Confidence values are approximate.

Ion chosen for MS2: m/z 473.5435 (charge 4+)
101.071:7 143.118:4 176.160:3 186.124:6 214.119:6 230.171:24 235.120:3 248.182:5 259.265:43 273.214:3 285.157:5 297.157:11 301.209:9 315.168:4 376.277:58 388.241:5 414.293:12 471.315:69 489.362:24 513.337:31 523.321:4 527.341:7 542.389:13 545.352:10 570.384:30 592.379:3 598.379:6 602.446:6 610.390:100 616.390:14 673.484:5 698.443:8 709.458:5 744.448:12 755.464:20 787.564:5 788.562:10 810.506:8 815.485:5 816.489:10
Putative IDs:
- [TMT6plex]-ALGVQGINVTVPHK[TMT6plex] (confidence 99%)
Mods: a TMT 6/10/11-plex tag on the N-terminus and a TMT 6/10/11-plex tag on K14; Calculated mass: 1890.1457 Da; Precursor mass error: -0.4 ppm; Intensity explained: 71%; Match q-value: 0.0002; Source protein: Shikimate dehydrogenase (NADP(+)) (aroE, P54374); Species: Bacillus subtilis
Peak identities: 101.071 = immonium Q, 186.124 = int NV-CO, 214.119 = int NV, 230.171 = cleaved tag, 235.120 = int PH, 273.214 = a1, 285.157 = int GVQ, 297.157 = int NVT-H2O, 301.209 = b1, 315.168 = int NVT, 376.277 = y1, 414.293 = b2, 471.315 = b3, 513.337 = y2, 542.389 = a4, 570.384 = b4, 592.379 = y3-H2O, 610.390 = y3, 698.443 = b5, 709.458 = y4, 755.464 = b6, 810.506 = y5
Probably mixed in: [TMT6plex]-LTTAQALIK[TMT6plex] (3+), giving 489.362 = y2, 545.352 = b3, 602.446 = y3, 616.390 = b4, 673.484 = y4, 744.448 = b5, 815.485 = b6

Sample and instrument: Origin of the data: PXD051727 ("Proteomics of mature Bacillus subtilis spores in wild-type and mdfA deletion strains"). The biological material was derived from Bacillus subtilis PY79. The sample: strain: PY79; material: mature spores; extract: high pH reversed-phase peptide fraction; fraction: 7. The digesting enzyme was trypsin. The peptides were measured on Orbitrap Fusion.